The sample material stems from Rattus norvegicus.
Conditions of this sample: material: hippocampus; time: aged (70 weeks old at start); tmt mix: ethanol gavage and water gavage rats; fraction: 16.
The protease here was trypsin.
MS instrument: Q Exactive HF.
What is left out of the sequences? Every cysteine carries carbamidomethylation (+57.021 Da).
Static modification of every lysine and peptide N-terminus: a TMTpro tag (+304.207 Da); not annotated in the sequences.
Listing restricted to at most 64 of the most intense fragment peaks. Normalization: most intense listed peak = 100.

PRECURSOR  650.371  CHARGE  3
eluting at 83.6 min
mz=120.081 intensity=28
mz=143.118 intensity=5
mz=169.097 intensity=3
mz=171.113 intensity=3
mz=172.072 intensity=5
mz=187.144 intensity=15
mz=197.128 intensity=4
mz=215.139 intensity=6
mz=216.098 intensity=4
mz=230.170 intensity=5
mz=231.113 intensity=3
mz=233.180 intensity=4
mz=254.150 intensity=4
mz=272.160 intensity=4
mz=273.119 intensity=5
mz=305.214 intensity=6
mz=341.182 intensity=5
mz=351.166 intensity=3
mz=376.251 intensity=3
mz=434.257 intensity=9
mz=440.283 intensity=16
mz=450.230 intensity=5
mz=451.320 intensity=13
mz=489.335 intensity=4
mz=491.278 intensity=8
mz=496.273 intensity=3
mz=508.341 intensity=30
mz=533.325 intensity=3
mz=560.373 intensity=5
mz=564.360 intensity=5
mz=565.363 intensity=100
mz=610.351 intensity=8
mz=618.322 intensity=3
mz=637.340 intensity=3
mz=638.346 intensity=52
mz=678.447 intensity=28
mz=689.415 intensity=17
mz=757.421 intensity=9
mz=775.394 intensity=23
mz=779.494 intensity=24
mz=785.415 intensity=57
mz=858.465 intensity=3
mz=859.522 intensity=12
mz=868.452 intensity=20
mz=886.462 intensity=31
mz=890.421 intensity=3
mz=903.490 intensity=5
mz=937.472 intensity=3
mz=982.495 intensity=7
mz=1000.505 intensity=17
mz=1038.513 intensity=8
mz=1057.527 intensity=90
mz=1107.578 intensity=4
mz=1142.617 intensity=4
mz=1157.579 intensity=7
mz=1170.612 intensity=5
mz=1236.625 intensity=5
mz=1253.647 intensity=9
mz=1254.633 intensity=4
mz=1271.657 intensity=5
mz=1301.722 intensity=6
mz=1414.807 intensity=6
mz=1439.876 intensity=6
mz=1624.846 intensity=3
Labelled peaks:
ion	m/z
Imm-F	120.081
GL-28 internal	143.118
GL internal	171.113
NG internal	172.072
LT-28 internal	187.144
LT-18 internal	197.128
LT internal	215.139
TN internal	216.098
GLT-18 internal	254.150
GLT internal	272.160
TNG internal	273.119
tag ion	305.214
b(1)	434.257
y(1)	451.320
b(2)	491.278
y(2)	508.341
y(3)	565.363
a(3)	610.351
b(3)	638.346
y(4)	678.447
a(4)	757.421
y(5)	779.494
b(4)	785.415
a(5)	858.465
b(5)-18	868.452
b(5)	886.462
b(6)-18	982.495
b(6)	1000.505
b(7)	1057.527
a(8)	1142.617
b(8)	1170.612
b(9)-18	1253.647
b(9)-17	1254.633
b(9)	1271.657
Sequence: EGFFTNGLTLGGK 99%
Modifications: only the fixed ones
Formula: C77[13C]14H143N17[15N]4O25
Monoisotopic mass: 1948.0915 Da
Share of listed intensity explained: 77%
Bonds covered: 12 of 12
Protein match: Profilin-2 (Pfn2, Q9EPC6)